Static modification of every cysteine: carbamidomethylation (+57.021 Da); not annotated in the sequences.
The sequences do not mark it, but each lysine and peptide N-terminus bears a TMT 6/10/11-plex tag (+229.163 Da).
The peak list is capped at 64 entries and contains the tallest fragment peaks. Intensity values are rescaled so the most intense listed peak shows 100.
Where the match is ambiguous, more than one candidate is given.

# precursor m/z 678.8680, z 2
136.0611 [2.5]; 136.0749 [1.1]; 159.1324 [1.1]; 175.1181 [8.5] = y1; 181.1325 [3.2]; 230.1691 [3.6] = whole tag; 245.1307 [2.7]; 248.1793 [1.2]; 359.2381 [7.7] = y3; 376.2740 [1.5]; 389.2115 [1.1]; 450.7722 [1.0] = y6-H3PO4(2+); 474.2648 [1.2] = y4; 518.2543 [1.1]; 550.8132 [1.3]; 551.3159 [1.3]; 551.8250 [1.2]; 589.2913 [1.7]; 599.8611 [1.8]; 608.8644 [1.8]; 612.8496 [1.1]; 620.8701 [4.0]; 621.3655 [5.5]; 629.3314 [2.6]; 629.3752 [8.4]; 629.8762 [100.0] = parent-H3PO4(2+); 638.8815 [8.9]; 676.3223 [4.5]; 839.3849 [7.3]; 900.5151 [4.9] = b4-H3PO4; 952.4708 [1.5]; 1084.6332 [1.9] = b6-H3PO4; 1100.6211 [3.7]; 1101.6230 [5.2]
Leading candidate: EKS(+79.97)DAIR
Confidence: 99%
Modified residues: phosphorylation on S3
Formula: C49[13C]8H100N13[15N]2O20P
Backbone bonds with an ion: 3 of 6
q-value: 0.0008
Source protein: ATPases with chaperone activity clpC, two ATP-binding domain (clpC, Q97EC4)
Location: 430-436

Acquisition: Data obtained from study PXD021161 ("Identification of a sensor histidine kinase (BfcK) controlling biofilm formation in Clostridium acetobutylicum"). Material from Clostridium acetobutylicum was analysed. Cells ground in liquid nitrogen, lysed in urea, trypsin digested, TMT labelled, high-pH reverse-phase fractionation, IMAC phosphopeptide enrichment, LC-MS/MS on Q Exactive. Experimental condition: medium: P2 fermentation medium. Enzymatic digestion was performed using trypsin. The peptide ions were fragmented by HCD; the mass spectrometer was Q Exactive.